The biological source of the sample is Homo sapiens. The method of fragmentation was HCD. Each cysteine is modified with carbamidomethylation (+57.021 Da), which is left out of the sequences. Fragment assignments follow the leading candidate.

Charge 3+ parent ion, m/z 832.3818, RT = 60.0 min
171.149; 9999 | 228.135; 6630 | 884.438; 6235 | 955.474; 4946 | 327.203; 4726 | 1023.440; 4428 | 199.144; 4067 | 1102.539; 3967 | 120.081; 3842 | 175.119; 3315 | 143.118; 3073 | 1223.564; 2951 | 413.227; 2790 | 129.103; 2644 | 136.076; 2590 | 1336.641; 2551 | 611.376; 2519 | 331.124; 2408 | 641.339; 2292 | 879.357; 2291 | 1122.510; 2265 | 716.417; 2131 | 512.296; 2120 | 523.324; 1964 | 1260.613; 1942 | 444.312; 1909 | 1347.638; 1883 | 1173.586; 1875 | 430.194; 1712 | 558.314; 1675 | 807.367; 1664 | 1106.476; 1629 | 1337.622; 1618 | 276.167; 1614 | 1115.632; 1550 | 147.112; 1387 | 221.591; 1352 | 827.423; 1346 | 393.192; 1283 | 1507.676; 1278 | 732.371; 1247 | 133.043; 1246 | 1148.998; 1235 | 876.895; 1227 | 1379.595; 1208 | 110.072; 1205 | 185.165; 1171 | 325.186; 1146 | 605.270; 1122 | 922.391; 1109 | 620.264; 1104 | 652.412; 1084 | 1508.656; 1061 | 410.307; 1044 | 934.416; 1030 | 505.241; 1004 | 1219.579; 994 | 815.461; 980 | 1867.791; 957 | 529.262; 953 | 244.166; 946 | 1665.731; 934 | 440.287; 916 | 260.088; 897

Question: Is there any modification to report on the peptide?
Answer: None.

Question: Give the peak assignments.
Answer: 175.119 is y1; 276.167 is y2; 413.227 is y3; 512.296 is y4; 641.339 is y5; 827.423 is y6; 884.438 is y7; 955.474 is y8; 1102.539 is y9; 1173.586 is y10; 1260.613 is y11; 1347.638 is y12; 1507.676 is y13; 1665.731 is y15; 876.895 is y16++; 1867.791 is y17; 934.416 is y17++; 1148.998 is y22++; 199.144 is b2; 529.262 is b6; 325.186 is b4-H2O; 171.149 is a2; 260.088 is internal-GSD; 331.124 is internal-GSDA; 110.072 is Imm-H; 120.081 is Imm-F; 133.043 is Imm-C(cam)

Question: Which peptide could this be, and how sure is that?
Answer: VVGSDAVDSGTCSSAFAGWEVHTR
Reliability: 99%

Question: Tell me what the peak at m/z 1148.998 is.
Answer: What appears at m/z 1148.998 is y22++, namely the last 22 residues (GSDAVDSGTCSSAFAGWEVHTR), charge 2+.

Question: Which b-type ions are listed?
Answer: b2 and b6.

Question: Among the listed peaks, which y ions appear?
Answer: y1, y2, y3, y4, y5, y6, y7, y8, y9, y10, y11, y12, y13, y15, y16, y17 and y22.

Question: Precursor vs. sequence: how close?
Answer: theoretical_mz=832.3800; error=+2.1 ppm.